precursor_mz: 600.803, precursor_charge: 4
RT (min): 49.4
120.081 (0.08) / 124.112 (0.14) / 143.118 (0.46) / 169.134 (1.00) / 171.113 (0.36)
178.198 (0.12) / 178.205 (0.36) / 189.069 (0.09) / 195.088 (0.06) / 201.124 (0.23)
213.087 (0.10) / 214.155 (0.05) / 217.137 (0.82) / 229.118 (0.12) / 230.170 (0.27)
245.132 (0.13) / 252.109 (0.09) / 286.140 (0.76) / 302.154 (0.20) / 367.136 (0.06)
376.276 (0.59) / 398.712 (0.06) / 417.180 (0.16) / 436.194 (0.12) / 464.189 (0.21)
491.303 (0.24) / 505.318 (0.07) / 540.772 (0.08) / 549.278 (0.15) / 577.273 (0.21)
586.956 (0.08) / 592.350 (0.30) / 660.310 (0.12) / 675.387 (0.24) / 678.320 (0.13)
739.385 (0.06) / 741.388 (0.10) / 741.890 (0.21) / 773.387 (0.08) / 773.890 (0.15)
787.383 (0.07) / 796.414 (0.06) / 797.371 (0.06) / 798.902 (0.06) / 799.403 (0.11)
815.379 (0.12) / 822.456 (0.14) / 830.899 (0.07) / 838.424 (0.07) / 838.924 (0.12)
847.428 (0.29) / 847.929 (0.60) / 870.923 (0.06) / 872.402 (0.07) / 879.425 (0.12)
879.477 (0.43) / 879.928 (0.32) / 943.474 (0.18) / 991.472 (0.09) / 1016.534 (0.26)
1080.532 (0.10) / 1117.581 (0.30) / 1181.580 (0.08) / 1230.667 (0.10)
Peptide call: IMGLDLPDGGHLTHGFM(+15.99)TDK(+229.16)
Confidence: 99%
Mods: oxidation on M17 and a TMT 6/10/11-plex tag on K20; Monoisotopic mass: 2399.1816 Da; Matched intensity: 54%; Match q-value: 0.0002; Protein match: Serine hydroxymethyltransferase, cytosolic (Shmt1, P50431); Location: 132-151; Precursor neutral mass: 2399.183 Da
Ion assignments:
120.081,imm. F
217.137,a2
230.170,whole tag
245.132,b2
252.109,int GGH
286.140,int GLD
302.154,b3
367.136,int DGGH
376.276,y1
417.180,int MGLD
464.189,int PDGGH
491.303,y2
540.772,y7++
577.273,int PDGGHL
592.350,y3
675.387,y4-CH4SO
739.385,y4
741.388,y12-CH4SO++
773.387,y12++
798.902,y13-CH4SO++
799.403,y13-CH4SO++ 13C
822.456,y5-CH4SO
830.899,y13++
847.428,y14-CH4SO++
879.425,y14++
879.477,y6-CH4SO
943.474,y6
1016.534,y7-CH4SO
1080.532,y7
1117.581,y8-CH4SO
1181.580,y8
1230.667,y9-CH4SO

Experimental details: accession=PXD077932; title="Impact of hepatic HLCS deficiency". Species: Mus musculus. Liver lysed in 8 M urea/TEAB, digested with LysC and trypsin, TMT 10-plex labelled, basic pH reverse-phase fractionation into 24 fractions, each run 2 h on Easy nLC 1200 with Orbitrap Fusion Lumos, HCD MS2. Conditions of this sample: run type: fraction series; material: liver; genotype: Hlcs floxed; time: 24 h fasted; tmt mix: eGFP-injected control and iCre-injected Hlcs liver knockout; fraction: 2. Protease for the digest: trypsin. These are HCD spectra acquired on Orbitrap Fusion Lumos.